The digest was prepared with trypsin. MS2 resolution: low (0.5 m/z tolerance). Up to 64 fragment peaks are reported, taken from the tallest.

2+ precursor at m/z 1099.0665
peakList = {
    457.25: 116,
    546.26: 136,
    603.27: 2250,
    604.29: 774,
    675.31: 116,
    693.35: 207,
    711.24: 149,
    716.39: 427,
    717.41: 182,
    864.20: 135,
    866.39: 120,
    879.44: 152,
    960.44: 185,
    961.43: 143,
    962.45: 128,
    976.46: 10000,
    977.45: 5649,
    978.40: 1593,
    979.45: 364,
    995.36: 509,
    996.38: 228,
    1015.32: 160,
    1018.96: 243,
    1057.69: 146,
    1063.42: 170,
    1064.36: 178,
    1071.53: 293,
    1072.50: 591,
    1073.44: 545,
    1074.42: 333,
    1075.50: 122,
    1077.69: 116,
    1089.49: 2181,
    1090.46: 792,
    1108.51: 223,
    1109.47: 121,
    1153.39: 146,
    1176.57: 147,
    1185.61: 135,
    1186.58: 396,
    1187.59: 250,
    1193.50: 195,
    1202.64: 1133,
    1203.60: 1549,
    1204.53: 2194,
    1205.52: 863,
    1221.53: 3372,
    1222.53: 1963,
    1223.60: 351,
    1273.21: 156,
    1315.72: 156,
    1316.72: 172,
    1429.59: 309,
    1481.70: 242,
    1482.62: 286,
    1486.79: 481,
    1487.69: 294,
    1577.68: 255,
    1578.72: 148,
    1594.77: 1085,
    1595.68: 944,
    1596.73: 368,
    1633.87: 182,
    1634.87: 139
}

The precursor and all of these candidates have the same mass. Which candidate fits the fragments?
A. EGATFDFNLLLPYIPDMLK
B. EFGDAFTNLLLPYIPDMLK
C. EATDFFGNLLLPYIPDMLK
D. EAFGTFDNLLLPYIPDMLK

EATDFFGNLLLPYIPDMLK (C). Number of matched b and y ions: 13 for A, 14 for B, 16 for C and 13 for D.

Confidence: 99%
Marked peaks: y(5) at 603.27; y(6) at 716.39; y(7) at 879.44; y(8) at 976.46; y(9) at 1089.49; y(10) at 1202.64; y(13) at 1486.79; b(9) at 995.36; b(10) at 1108.51; b(11) at 1221.53; b(13) at 1481.70; b(14) at 1594.77; y(9)-H2O at 1071.53; y(9)-NH3 at 1072.50; b(6)-H2O at 693.35; b(11)-H2O at 1203.60; b(11)-NH3 at 1204.53; b(14)-NH3 at 1577.68; y(5) M+1 at 604.29; y(6) M+1 at 717.41; y(8) M+1 at 977.45; b(9) M+1 at 996.38; b(10) M+1 at 1109.47; b(11)-NH3 M+1 at 1205.52; b(11) M+1 at 1222.53; y(13) M+1 at 1487.69; b(14)-NH3 M+1 at 1578.72; b(14) M+1 at 1595.68